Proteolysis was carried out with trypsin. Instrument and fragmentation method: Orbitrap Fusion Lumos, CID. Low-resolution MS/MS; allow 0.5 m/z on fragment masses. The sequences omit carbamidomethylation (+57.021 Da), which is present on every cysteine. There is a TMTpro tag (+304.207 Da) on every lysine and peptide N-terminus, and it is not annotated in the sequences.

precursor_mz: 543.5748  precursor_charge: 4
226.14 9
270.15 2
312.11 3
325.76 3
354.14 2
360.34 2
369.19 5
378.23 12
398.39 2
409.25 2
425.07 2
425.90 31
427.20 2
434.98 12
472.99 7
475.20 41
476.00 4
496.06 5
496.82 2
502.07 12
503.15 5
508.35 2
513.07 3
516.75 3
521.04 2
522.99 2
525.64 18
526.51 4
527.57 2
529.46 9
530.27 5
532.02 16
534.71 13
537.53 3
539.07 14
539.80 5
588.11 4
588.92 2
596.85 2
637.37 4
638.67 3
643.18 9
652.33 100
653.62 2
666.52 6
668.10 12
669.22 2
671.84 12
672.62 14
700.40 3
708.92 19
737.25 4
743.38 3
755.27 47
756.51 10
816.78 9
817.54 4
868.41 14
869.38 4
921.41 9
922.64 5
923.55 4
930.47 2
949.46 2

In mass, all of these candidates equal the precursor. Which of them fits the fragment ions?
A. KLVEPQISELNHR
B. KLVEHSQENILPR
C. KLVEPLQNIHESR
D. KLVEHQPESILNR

A (KLVEPQISELNHR). Totals of matched b and y ions: 20 for A, 12 for B, 12 for C and 8 for D.

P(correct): 0.99
Peak assignments: {"312.11": "y2", "425.90": "y3", "539.07": "y4", "668.10": "y5", "755.27": "y6", "378.23": "y6^2+", "868.41": "y7", "434.98": "y7^2+", "949.46": "b3", "475.20": "b3^2+", "652.33": "b6^2+", "816.78": "b9^2+", "930.47": "b11^2+", "643.18": "b6-H2O^2+", "708.92": "b7^2+ or y12-H2O^2+", "921.41": "a3 or b11-H2O^2+", "669.22": "y5 M+1", "869.38": "y7 M+1"}